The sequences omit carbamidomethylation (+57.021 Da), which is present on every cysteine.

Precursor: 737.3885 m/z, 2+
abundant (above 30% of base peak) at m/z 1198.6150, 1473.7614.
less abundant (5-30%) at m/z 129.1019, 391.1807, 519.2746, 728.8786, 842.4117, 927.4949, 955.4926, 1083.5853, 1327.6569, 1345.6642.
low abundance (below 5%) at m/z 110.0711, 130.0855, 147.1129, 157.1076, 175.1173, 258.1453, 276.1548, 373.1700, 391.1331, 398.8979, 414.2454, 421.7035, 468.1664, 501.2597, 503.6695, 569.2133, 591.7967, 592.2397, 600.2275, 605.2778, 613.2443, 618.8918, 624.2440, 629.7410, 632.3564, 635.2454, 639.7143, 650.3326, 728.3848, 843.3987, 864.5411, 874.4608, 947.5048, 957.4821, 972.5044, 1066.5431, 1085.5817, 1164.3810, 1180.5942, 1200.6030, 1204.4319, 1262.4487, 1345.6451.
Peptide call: RGSIGENQIKDEK
Estimated probability: 0.99
Also possible: none found
PTMs: none; Formula: C60H104N20O23; Intensity explained: 83%; Cleavages seen: 7 of 12; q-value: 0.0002; Taxon: Homo sapiens; Neutral mass: 1472.762 Da
Ion assignments: 129.1019 is y1-H2O; 130.0855 is y1-NH3; 147.1129 is y1; 258.1453 is y2-H2O; 276.1548 is y2; 373.1700 is y3-H2O; 391.1807 is y3; 414.2454 is b4; 421.7035 is b8++; 501.2597 is y4-H2O; 519.2746 is y4; 632.3564 is y5; 650.3326 is y12-H2O++; 728.3848 is precursor-H2O++; 728.8786 is precursor-NH3++; 842.4117 is b8; 874.4608 is y7; 927.4949 is a9; 955.4926 is b9; 1083.5853 is b10; 1180.5942 is b11-H2O; 1198.6150 is b11; 1327.6569 is b12; 1473.7614 is precursor

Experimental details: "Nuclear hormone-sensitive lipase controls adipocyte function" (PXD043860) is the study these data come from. Biological source: Homo sapiens. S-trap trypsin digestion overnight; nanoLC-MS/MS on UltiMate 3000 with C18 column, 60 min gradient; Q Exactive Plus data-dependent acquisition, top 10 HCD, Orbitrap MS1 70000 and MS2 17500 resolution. Enzyme: trypsin. Charge deconvolution was applied to those fragments whose charge was readable.